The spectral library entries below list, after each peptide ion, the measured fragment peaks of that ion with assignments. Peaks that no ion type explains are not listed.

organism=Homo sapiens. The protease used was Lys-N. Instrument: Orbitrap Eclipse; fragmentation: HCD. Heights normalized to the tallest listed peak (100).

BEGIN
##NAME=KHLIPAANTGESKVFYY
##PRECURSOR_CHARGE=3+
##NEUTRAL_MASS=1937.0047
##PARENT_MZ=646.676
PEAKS
120.081 [20] (immonium F)
136.075 [100] (immonium Y)
141.102 [8] (internal-PA-CO)
169.097 [8] (internal-PA)
182.081 [49] (y_1)
216.133 [15] (internal-SK)
240.134 [10] (internal-PAA)
251.150 [12] (internal-HL)
266.161 [15] (b_2)
283.142 [12] (internal-FY-CO)
311.139 [8] (internal-FY)
345.144 [25] (y_2)
354.176 [10] (internal-PAAN)
364.232 [14] (internal-HLI)
366.231 [7] (b_7^2)
379.244 [16] (b_3)
464.332 [7] (a_4)
492.328 [55] (b_4)
660.423 [10] (b_6)
719.371 [7] (y_5)
731.463 [24] (b_7)
806.407 [15] (y_6)
845.503 [15] (b_8)
992.482 [12] (y_8)
END
Match probability: 99%